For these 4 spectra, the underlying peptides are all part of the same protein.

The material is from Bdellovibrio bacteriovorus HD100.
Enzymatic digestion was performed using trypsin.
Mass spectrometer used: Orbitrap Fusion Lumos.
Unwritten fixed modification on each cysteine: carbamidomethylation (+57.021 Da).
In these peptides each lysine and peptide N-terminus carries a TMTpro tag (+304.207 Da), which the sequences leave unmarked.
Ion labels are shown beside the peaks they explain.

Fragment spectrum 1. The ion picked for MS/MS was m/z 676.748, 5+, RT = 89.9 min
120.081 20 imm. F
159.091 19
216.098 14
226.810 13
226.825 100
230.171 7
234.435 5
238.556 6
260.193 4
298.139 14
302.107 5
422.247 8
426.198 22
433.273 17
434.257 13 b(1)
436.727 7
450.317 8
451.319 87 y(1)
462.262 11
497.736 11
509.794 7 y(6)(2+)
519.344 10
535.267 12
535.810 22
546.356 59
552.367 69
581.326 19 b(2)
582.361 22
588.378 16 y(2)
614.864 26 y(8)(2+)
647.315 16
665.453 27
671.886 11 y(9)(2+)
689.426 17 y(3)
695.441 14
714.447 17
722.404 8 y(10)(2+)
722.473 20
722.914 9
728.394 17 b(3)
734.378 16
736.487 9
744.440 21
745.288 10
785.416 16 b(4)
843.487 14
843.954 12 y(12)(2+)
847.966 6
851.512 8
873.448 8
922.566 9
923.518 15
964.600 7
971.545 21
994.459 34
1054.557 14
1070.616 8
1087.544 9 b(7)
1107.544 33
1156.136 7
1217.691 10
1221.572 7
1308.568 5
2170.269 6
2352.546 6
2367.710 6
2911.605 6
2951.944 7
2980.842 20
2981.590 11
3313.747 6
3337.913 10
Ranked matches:
  EFFGSSQLSQFMDQTNPLSEITHK (99%)
Looks chimeric with: QIPAEQVFPGAQGLLEGLTK (4+, m/z 676.89): 546.36 = b(2), 552.37 = y(2), 665.45 = y(3), 714.45 = b(4), 722.47 = y(4), 843.49 = b(5), 851.51 = y(5), 964.60 = y(6), 971.55 = b(6), 1070.62 = b(7), 1217.69 = b(8)

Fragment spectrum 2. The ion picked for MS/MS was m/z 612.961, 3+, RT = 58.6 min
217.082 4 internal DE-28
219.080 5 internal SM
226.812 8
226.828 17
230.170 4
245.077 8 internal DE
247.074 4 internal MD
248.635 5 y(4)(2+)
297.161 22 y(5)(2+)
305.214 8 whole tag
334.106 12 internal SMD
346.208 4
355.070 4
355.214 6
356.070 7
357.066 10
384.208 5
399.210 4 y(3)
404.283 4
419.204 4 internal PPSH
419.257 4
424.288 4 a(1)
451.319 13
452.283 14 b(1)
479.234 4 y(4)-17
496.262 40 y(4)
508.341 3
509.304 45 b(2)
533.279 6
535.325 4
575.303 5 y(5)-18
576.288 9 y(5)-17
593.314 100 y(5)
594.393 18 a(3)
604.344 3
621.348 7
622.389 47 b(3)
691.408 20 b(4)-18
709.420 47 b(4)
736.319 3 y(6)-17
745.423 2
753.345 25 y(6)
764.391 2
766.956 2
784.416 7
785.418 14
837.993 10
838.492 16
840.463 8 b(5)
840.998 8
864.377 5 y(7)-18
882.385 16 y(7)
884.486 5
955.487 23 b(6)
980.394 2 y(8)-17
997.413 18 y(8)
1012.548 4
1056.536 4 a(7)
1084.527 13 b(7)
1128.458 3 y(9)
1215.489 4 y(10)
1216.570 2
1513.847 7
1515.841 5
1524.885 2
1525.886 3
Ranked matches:
  FGISMDECPPSHR (99%)

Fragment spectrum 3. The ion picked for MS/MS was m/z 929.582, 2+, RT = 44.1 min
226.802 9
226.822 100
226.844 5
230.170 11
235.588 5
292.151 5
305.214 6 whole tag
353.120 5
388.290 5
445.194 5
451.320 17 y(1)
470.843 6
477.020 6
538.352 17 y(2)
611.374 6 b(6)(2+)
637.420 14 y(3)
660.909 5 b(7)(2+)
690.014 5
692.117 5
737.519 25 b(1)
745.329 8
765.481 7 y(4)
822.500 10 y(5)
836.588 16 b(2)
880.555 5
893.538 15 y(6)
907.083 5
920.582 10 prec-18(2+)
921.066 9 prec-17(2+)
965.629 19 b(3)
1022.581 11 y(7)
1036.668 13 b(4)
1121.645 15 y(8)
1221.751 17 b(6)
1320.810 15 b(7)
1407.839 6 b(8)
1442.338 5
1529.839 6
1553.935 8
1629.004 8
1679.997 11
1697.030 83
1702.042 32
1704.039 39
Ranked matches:
  KVEAGQVSK (99%)

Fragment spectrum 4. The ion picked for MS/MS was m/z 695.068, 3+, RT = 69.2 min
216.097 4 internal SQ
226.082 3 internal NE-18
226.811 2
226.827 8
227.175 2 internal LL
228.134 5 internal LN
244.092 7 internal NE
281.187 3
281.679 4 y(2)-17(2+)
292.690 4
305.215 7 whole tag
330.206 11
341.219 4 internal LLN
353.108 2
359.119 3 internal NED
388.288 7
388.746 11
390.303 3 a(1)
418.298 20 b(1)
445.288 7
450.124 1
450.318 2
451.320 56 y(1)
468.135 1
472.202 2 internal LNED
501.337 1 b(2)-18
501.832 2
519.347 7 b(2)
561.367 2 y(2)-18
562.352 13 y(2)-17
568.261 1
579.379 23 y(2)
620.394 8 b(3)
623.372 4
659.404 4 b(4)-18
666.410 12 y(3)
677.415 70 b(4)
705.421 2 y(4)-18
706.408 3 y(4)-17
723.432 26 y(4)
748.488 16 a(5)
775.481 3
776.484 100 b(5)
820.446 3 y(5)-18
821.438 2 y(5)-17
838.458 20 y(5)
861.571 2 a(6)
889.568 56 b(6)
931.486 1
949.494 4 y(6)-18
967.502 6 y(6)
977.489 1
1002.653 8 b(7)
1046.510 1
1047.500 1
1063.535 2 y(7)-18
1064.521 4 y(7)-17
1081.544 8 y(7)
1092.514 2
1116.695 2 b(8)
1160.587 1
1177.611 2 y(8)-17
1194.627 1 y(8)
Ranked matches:
  ITTGVLLNEDGSQK (99%)

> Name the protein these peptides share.
DNA-directed RNA polymerase subunit beta (rpoB, Q6MJ09).

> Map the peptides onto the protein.
FGISMDECPPSHR (429-441), EFFGSSQLSQFMDQTNPLSEITHK (527-550), KVEAGQVSK (616-624), ITTGVLLNEDGSQK (1005-1018).

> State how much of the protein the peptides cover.
Of 1412 residues, they cover 60 (4%).